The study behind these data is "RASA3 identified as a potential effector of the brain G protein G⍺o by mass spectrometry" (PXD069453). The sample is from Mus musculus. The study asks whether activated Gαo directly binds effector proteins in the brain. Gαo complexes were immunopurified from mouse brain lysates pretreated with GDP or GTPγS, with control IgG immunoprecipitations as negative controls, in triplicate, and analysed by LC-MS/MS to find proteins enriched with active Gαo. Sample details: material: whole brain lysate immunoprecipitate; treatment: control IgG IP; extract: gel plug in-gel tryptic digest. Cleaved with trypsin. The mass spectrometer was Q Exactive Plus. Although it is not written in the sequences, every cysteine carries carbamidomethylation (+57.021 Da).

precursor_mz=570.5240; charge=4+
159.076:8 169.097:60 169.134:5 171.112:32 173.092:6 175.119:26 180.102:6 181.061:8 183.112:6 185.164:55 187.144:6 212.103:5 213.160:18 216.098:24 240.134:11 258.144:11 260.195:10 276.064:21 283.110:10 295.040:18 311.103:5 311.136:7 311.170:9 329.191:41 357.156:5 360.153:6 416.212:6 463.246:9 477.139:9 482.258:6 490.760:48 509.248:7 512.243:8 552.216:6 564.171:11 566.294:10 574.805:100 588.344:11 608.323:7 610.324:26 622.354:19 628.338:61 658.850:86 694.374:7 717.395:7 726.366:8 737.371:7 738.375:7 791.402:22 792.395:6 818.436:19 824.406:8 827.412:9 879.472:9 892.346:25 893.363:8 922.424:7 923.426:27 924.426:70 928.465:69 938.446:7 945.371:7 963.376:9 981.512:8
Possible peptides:
  VASASGGSCDAPAPAPFNHRPGR (0.99)
PTMs: only the fixed ones | Chemical formula: C95H147N33O31S | Theoretical neutral mass: 2278.0661 Da | Precursor error: +0.3 ppm | Explained intensity: 52% | Bonds covered: 11 of 22 | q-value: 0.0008 | Protein's organism: Mus musculus | Measured neutral mass: 2278.067 Da
Annotation:
* 159.076 = AS internal
* 169.097 = AP internal
* 171.112 = b2
* 175.119 = y1
* 216.098 = ASG internal
* 240.134 = b3-18
* 258.144 = b3
* 276.064 = CD internal
* 311.170 = b4-18
* 329.191 = y3
* 416.212 = b5
* 463.246 = y13^3
* 490.760 = y8^2
* 512.243 = b7-18
* 566.294 = y10-17^2
* 574.805 = y10^2
* 610.324 = y11^2
* 622.354 = y5
* 658.850 = y12^2
* 694.374 = y13^2
* 892.346 = b10
* 923.426 = y18-18^2
* 945.371 = b11-18
* 963.376 = b11